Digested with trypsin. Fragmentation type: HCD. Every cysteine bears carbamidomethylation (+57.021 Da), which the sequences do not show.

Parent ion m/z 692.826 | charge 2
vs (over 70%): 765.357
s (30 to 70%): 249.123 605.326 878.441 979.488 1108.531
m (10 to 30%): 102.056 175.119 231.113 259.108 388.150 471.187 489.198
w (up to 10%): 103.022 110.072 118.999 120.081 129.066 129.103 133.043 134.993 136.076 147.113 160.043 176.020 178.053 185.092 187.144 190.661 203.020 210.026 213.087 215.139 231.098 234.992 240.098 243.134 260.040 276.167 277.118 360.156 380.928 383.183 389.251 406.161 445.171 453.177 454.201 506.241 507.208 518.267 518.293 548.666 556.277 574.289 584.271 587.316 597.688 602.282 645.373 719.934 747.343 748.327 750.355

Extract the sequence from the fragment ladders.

Precursor m/z 692.826 at 2+ works out to 1383.637 Da neutral mass.

Stepping through the y ions from the C-terminus, beginning from water plus a proton (19.018):
y1 175.119: +156.101 = R
y2 276.167: +101.048 = T
y3 389.251: +113.084 = L/I
y4 518.293: +129.042 = E
y5 605.326: +87.033 = S
y6 765.357: +160.031 = C(+57.02)
y7 878.441: +113.084 = L/I
y8 979.488: +101.047 = T
y9 1108.531: +129.043 = E
Going from the last y ion to the whole peptide (MH+): 276.11 = a gap, perhaps E + F

b series, reading in from the N-terminus, initial value a proton (1.007):
b2 277.118: +276.111 = a gap, perhaps E + F
b3 406.161: +129.043 = E
b4 507.208: +101.047 = T

What the steps support is (276.111 Da)ETLCSELTR; they leave the rest open. Leu and Ile weigh the same, so both are written L.

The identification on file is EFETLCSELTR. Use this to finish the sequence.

EF accounts for the 276.111 gap (calc. 276.111).
Total: 1383.634 Da calculated, 1383.637 Da from the precursor.

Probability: 0.99
Peak identities: y6+ = 765.357, y8+ = 979.488, y7+ = 878.441, y5+ = 605.326, a2+ = 249.123, y9+ = 1108.531, b2-H2O+ = 259.108, b4-H2O+ = 489.198, a1+ = 102.056, b3-H2O+ = 388.150, y1+ = 175.119, y2+ = 276.167, b2+ = 277.118, imm F = 120.081, y3+ = 389.251, int(ET-H2O) = 213.087, y4+ = 518.293, int(TL-CO) = 187.144, int(ET) = 231.098, b5-H2O+ = 602.282, imm C(cam) = 133.043, b3+ = 406.161, y6-NH3+ = 748.327, int(TL) = 215.139, y5-H2O+ = 587.316, y6-H2O+ = 747.343, b4+ = 507.208, int(EL) = 243.134, y6++ = 383.183